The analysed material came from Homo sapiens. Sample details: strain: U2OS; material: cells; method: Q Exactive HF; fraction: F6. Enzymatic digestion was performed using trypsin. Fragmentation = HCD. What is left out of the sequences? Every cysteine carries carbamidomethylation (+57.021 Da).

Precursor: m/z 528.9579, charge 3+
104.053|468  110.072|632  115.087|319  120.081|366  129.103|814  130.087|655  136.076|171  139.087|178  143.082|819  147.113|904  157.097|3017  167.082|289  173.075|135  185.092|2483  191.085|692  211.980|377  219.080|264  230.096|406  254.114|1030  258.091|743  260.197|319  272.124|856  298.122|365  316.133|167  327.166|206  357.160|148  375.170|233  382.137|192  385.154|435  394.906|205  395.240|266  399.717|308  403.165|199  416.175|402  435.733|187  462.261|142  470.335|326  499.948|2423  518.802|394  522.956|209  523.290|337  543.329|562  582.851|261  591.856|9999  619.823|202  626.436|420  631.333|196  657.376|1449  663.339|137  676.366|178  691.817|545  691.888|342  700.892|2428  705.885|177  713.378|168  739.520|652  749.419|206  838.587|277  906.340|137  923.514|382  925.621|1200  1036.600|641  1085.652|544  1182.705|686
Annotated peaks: 104.053 = M immonium; 129.103 = y1-H2O+; 130.087 = y1-NH3+; 147.113 = y1+; 157.097 = a2+; 167.082 = b2-H2O+; 185.092 = b2+; 191.085 = SM-CO internal; 219.080 = SM internal; 230.096 = PC-CO internal; 254.114 = b3-H2O+; 258.091 = PC internal; 260.197 = y2+; 272.124 = b3+; 298.122 = PSM-H2O internal; 316.133 = PSM internal; 375.170 = a4+; 385.154 = b4-H2O+; 403.165 = b4+; 470.335 = y4+; 499.948 = y13+++; 522.956 = p-H2O+++; 523.290 = p-H2O+++ 13C; 543.329 = y9++; 582.851 = y10-H2O++; 591.856 = y10++; 626.436 = y5+; 657.376 = y11++; 663.339 = b12++; 691.888 = y12-H2O++; 700.892 = y12++; 713.378 = PCSVIR internal; 739.520 = y6+; 749.419 = y13++; 838.587 = y7+; 925.621 = y8+; 1085.652 = y9+; 1182.705 = y10+
Leading candidate: SPSMPCSVIRPILK [99%]
Modifications: only the fixed ones; Molecular formula: C69H121N19O19S2; Calculated monoisotopic mass: 1583.8528 Da; Mass error: -0.6 ppm; Intensity explained: 82%; Protein match: M-phase inducer phosphatase 2 (CDC25B, P30305); Protein positions: 321-334; Organism: Homo sapiens